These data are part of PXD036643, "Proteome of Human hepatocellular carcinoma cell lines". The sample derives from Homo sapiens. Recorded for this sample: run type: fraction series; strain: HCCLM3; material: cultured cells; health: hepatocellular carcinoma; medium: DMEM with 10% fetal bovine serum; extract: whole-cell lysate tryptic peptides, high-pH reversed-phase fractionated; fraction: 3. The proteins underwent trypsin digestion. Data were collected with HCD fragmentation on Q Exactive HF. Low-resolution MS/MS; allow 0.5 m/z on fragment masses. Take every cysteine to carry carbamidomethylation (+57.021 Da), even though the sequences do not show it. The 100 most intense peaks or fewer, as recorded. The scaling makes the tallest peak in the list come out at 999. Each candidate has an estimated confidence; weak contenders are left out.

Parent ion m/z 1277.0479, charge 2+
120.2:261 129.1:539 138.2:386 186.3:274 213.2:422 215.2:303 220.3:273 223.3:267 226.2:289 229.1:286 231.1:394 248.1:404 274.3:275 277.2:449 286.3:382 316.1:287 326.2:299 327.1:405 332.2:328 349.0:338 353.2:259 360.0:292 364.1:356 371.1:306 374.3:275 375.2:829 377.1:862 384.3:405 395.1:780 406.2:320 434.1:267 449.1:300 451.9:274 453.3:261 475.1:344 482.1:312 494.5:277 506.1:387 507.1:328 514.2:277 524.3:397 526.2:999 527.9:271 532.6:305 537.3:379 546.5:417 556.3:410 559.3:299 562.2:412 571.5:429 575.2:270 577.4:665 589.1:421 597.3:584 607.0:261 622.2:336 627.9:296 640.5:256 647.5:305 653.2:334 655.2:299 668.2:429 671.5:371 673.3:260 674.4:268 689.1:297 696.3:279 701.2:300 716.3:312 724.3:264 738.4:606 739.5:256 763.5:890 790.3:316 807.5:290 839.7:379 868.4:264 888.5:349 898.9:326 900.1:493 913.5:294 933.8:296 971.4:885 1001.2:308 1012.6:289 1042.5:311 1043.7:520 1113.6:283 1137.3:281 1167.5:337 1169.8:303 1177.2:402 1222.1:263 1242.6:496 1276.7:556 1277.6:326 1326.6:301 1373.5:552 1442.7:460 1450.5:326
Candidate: CSFEETVDVLMEAAAHGESDPMK
Confidence: 0.99
Mods: only the fixed ones | Mass error: -2.2 ppm | Share of listed intensity explained: 25% | Cleavages seen: 12 of 22 | Species: Homo sapiens | Order not shown by the fragments: C1-S2, T6-L10, A15-H16, G17-E18, S19-D20, P21-K23
Fragment annotation:
120.2	immonium F
129.1	y1-H2O
220.3	a2
248.1	b2
375.2	y3
377.1	b3-H2O
395.1	b3
506.1	b4-H2O
524.3	b4
559.3	y5-H2O
577.4	y5
653.2	b5
763.5	y7
971.4	y9
1042.5	y10
1113.6	y11
1242.6	y12
1373.5	y13